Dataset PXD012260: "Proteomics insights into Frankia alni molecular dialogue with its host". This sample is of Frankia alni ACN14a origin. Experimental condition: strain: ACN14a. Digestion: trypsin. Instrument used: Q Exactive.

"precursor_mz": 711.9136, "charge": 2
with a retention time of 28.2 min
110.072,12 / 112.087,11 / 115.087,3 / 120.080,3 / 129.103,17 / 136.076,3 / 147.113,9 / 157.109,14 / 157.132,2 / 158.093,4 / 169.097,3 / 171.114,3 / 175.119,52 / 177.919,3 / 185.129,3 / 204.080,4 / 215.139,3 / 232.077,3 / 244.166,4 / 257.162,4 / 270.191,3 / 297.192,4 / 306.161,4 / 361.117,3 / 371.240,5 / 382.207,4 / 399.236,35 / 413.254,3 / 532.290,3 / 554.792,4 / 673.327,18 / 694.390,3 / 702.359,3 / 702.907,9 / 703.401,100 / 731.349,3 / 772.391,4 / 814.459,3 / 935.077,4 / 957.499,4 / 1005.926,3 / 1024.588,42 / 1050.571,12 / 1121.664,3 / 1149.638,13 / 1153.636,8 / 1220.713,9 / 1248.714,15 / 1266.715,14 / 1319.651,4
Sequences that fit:
  RIEPLAQGGAGVVR | confident
Mods: none; Chemical formula: C61H107N21O18; Calculated mass: 1421.8103 Da; Precursor mass error: +1.7 ppm; Intensity explained: 73%; Backbone bonds with an ion: 7 of 13; Observed mass: 1421.813 Da; Order not shown by the fragments: P4-L5, A6-G11
Ions assigned: 112.087 [R-NH3 immonium]; 157.109 [y1-H2O]; 157.132 [int. LA-CO]; 158.093 [y1-NH3]; 175.119 [y1]; 185.129 [int. LA]; 257.162 [y2-NH3]; 270.191 [b2]; 371.240 [a3]; 382.207 [b3-NH3]; 399.236 [b3]; 413.254 [y4-NH3]; 702.907 [prec-H2O++]; 703.401 [prec-NH3++]; 814.459 [y9]; 1024.588 [y11]; 1050.571 [b11]; 1149.638 [b12]; 1153.636 [y12]; 1220.713 [a13]; 1248.714 [b13]; 1266.715 [y13]